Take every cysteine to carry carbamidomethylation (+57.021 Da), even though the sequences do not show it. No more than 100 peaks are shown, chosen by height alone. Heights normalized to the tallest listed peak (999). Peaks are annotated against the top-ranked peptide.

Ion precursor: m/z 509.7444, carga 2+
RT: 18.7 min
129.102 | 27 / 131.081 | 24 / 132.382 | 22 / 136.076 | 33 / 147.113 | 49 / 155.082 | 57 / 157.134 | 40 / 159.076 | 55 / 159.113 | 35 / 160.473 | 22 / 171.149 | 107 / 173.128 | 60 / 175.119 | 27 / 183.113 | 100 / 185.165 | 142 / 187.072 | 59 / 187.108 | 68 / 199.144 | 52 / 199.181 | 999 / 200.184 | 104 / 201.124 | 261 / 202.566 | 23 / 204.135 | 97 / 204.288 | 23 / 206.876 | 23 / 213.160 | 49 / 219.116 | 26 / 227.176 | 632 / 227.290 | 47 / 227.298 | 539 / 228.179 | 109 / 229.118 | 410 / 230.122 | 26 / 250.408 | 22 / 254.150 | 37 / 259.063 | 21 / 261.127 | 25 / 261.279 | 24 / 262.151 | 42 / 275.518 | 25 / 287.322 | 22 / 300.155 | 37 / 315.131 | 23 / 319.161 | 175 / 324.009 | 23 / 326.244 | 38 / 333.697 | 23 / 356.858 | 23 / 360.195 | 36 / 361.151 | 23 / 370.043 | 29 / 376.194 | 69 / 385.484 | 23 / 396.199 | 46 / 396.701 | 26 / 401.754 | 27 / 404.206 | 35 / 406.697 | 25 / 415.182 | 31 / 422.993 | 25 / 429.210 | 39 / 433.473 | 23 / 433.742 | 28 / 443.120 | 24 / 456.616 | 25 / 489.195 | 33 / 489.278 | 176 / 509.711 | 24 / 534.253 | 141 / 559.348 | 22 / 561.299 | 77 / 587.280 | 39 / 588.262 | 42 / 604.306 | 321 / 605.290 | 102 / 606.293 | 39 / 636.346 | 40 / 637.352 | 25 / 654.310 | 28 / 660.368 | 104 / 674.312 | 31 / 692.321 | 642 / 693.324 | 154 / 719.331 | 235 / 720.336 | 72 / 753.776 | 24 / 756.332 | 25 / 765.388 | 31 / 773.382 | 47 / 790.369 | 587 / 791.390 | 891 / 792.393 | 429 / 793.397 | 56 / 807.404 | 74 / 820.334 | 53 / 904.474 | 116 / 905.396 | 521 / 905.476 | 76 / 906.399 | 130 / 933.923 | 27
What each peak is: 175.119 [y1] | 201.124 [a2] | 229.118 [b2] | 230.122 [b2 13C] | 262.151 [y2] | 300.155 [b3] | 376.194 [y3] | 415.182 [b4] | 489.278 [y4] | 587.280 [y5-NH3] | 604.306 [y5] | 719.331 [y6] | 720.336 [y6 13C] | 790.369 [y7] | 905.396 [y8] | 906.399 [y8 13C]
Match: LDADDINSR, 0.99
Chemical formula: C40H67N13O18
Precursor mass error: +1.5 ppm
Share of listed intensity explained: 27%
Bonds covered: 8 of 8
Organism: Homo sapiens
Peptide ends: one end was not made by the enzyme

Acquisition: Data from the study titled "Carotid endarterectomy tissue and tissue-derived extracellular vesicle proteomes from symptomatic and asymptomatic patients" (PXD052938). The sample derives from Homo sapiens. The protease here was trypsin. The mass spectrometer used was Orbitrap Exploris 480, with HCD as the fragmentation method.